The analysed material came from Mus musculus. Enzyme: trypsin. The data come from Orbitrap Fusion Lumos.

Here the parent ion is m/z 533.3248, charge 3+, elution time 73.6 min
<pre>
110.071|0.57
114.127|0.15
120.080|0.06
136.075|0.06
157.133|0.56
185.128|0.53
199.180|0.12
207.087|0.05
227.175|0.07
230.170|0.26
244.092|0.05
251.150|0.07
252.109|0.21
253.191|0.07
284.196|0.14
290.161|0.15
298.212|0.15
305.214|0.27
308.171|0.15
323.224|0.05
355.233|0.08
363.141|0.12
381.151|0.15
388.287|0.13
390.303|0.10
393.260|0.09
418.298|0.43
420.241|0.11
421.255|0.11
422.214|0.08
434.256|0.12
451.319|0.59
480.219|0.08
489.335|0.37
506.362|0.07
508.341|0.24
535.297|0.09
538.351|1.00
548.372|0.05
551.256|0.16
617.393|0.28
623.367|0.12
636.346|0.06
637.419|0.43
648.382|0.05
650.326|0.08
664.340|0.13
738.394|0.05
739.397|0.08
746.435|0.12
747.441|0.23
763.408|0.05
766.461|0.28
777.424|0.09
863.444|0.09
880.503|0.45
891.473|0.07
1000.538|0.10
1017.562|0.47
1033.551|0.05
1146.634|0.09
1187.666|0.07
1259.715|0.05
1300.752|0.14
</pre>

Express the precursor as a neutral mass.
1596.953 Da, where the mass equals 3 times (m/z − 1.00728).

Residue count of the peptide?
12 amino acid residues.

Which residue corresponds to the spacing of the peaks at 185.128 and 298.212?
A residue mass of 113.084, that of leucine or isoleucine (L/I), matches the observed gap of 113.084.

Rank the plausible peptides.
LAILGIHNEVSK(tmtpro)
How sure: 99%

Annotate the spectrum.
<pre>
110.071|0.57 [imm. H]
114.127|0.15 [?]
120.080|0.06 [?]
136.075|0.06 [?]
157.133|0.56 [a2]
185.128|0.53 [b2]
199.180|0.12 [internal IL-CO]
207.087|0.05 [?]
227.175|0.07 [internal IL]
230.170|0.26 [?]
244.092|0.05 [internal NE]
251.150|0.07 [internal IH]
252.109|0.21 [internal HN]
253.191|0.07 [?]
284.196|0.14 [internal ILG]
290.161|0.15 [?]
298.212|0.15 [b3]
305.214|0.27 [intact tag]
308.171|0.15 [internal GIH]
323.224|0.05 [?]
355.233|0.08 [internal AILG]
363.141|0.12 [internal HNE-H2O]
381.151|0.15 [internal HNE]
388.287|0.13 [?]
390.303|0.10 [?]
393.260|0.09 [?]
418.298|0.43 [?]
420.241|0.11 [?]
421.255|0.11 [internal LGIH]
422.214|0.08 [internal GIHN]
434.256|0.12 [y9(3+)]
451.319|0.59 [y1]
480.219|0.08 [internal HNEV]
489.335|0.37 [?]
506.362|0.07 [?]
508.341|0.24 [?]
535.297|0.09 [?]
538.351|1.00 [y2]
548.372|0.05 [?]
551.256|0.16 [?]
617.393|0.28 [?]
623.367|0.12 [?]
636.346|0.06 [?]
637.419|0.43 [y3]
648.382|0.05 [?]
650.326|0.08 [?]
664.340|0.13 [?]
738.394|0.05 [?]
739.397|0.08 [?]
746.435|0.12 [?]
747.441|0.23 [?]
763.408|0.05 [?]
766.461|0.28 [y4]
777.424|0.09 [?]
863.444|0.09 [?]
880.503|0.45 [y5]
891.473|0.07 [?]
1000.538|0.10 [y6-NH3]
1017.562|0.47 [y6]
1033.551|0.05 [?]
1146.634|0.09 [?]
1187.666|0.07 [y8]
1259.715|0.05 [?]
1300.752|0.14 [y9]
</pre>